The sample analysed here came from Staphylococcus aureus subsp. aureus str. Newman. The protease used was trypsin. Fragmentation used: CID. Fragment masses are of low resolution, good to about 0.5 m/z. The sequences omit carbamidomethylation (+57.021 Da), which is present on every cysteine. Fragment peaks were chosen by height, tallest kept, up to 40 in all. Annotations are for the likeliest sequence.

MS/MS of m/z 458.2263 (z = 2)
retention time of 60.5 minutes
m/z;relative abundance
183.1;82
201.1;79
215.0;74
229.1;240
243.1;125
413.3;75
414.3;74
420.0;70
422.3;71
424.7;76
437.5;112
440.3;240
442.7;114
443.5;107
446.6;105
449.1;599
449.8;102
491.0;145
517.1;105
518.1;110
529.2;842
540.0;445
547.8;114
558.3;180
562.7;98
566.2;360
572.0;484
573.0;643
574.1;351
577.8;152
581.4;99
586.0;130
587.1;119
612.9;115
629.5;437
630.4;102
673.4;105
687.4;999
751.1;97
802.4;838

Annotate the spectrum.
y5	687.4
y6	802.4
p-H2O^2	449.1
b2	229.1
y4	558.3
a2	201.1

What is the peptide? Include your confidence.
IDEYTFK [0.95]

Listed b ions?
b2.

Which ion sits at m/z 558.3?
The m/z 558.3 peak is y4, meaning the last 4 residues (YTFK), charge 1+.